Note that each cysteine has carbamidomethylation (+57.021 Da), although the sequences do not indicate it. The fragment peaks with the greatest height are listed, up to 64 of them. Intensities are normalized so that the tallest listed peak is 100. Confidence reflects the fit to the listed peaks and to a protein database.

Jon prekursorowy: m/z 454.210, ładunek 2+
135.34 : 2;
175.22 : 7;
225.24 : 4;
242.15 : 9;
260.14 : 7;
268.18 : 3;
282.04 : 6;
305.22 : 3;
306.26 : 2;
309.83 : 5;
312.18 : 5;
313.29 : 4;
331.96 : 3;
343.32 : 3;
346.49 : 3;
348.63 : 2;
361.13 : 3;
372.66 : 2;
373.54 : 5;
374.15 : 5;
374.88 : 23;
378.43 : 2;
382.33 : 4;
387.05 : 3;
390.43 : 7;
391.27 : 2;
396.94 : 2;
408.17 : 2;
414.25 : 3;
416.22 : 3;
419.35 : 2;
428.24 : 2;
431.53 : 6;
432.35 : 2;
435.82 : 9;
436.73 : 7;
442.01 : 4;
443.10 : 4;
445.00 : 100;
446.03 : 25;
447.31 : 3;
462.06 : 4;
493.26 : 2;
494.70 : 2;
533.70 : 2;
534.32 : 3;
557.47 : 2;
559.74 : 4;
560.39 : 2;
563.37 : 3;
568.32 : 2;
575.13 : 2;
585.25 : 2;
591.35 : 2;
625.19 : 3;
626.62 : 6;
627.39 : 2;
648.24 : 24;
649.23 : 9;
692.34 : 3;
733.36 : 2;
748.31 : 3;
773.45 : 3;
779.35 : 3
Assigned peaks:
779.35,y6
242.15,y2-H2O or b2-H2O
648.24,y5 or b5
445.00,precursor-H2O²⁺
Call: QMNCNLK, fairly high, 90%
Modified residues: only the fixed ones | Chemical formula: C35H62N12O12S2 | Calculated monoisotopic mass: 906.4052 Da | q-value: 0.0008 | Protein's organism: Mus musculus | Neutral mass: 906.405 Da

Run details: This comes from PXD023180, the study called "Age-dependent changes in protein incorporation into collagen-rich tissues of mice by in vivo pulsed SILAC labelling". Organism of origin: Mus musculus. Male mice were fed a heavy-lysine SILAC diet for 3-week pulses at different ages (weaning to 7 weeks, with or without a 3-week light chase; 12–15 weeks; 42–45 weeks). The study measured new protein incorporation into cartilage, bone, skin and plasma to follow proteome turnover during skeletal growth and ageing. Conditions of this sample: treatment: pulsed SILAC heavy lysine diet. Enzymatic digestion was performed using trypsin. The peptide ions were fragmented by CID. Fragments were measured at unit resolution, so match them within 0.5 m/z.